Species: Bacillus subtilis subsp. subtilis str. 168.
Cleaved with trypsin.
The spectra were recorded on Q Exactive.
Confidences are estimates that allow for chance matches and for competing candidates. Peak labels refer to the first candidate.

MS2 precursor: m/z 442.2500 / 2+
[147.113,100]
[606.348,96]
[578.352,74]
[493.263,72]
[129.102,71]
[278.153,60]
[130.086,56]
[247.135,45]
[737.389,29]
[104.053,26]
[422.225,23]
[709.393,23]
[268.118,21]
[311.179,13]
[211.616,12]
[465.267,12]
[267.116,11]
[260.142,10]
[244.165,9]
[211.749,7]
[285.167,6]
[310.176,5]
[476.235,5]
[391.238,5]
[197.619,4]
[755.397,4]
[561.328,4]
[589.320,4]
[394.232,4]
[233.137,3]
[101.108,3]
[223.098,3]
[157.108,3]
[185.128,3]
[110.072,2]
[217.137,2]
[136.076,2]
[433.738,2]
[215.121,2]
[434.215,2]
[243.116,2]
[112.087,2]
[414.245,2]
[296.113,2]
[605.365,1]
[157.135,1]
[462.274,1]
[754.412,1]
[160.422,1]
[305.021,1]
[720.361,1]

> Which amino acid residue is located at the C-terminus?
Lysine [K].

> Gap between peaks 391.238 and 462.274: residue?
The spacing comes out at 71.036. That corresponds to alanine (A), residue mass 71.037.

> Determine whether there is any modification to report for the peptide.
Nope.

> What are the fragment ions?
147.113 (y1), 278.153 (y2), 391.238 (y3), 462.274 (y4), 285.167 (b2), 422.225 (b3), 493.263 (b4), 247.135 (b4++), 606.348 (b5), 737.389 (b6), 129.102 (y1-H2O), 130.086 (y1-NH3), 260.142 (y2-H2O), 476.235 (b4-NH3), 589.320 (b5-NH3), 720.361 (b6-NH3), 394.232 (a3), 465.267 (a4), 578.352 (a5), 709.393 (a6), 433.738 (precursor-NH3++), 157.135 (internal AI-CO), 185.128 (internal AI), 101.108 (imm(K)), 104.053 (imm(M)), 110.072 (imm(H)), 112.087 (imm(R-NH3))

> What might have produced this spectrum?
RQHAIMK (0.99)

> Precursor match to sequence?
Error in ppm: -0.4 (calculated m/z 442.2502).

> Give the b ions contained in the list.
b2, b3, b4, b5 and b6.